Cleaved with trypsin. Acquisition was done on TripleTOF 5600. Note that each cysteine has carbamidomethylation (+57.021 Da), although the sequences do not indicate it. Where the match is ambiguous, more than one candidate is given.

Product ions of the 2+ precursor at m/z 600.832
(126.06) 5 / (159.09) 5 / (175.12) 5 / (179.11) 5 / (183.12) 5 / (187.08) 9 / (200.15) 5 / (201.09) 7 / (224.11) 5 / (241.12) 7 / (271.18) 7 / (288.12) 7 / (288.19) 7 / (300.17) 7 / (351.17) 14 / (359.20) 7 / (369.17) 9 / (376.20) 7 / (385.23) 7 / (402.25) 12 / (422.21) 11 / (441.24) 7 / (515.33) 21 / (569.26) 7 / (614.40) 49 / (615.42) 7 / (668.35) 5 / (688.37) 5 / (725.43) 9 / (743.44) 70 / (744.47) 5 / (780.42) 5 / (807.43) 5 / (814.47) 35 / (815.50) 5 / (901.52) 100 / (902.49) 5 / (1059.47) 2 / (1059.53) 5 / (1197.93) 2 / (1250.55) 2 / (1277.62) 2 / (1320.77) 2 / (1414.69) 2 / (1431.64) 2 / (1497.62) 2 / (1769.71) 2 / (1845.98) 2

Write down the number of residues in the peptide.
11 amino acid residues.

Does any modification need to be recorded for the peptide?
None to report.

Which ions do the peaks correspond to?
175.12 y1
402.25 y3
515.33 y4
614.40 y5
743.44 y6
814.47 y7
901.52 y8
187.08 b2
271.18 y2-NH3
385.23 y3-NH3
725.43 y6-H2O
369.17 b4-H2O
569.26 b6-H2O
201.09 AE internal

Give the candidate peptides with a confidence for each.
EGISAEVINLR [99%]